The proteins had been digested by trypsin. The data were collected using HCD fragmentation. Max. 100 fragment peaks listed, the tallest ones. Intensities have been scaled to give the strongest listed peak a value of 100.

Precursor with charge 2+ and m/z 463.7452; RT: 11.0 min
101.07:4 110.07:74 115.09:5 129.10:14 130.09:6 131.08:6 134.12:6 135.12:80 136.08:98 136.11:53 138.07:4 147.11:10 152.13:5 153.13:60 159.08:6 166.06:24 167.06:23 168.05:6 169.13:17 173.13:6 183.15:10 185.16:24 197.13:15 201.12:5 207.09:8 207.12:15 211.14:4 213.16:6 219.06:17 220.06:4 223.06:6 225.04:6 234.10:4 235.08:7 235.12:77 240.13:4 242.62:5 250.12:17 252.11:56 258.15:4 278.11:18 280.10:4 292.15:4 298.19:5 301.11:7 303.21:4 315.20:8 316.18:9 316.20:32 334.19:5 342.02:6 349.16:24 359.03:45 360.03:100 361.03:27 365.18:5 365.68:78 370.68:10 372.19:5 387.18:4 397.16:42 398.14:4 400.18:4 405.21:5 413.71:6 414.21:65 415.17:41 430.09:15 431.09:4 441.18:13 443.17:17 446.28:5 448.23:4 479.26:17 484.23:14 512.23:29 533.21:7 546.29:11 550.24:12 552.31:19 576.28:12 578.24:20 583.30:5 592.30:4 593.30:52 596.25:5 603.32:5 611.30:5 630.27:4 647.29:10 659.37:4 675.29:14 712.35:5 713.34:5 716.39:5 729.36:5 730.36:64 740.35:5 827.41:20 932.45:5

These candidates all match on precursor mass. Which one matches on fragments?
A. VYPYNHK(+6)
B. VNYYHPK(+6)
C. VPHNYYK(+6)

VPHNYYK(+6), candidate C.

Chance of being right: 99%
Matched peaks:
imm. H	110.07
y1-H2O	135.12
imm. Y	136.08
y1-NH3	136.11
y1	153.13
a2	169.13
b2	197.13
y2-H2O	298.19
b3-H2O	316.18
y2	316.20
b3	334.19
int PHN	349.16
y5^2	365.68
y6^2	414.21
int HNY	415.17
int NYY	441.18
b4	448.23
y3	479.26
int PHNY	512.23
y4-NH3	576.28
int HNYY	578.24
a5	583.30
y4	593.30
b5	611.30
int PHNYY	675.29
y5-NH3	713.34
y5	730.36
y6	827.41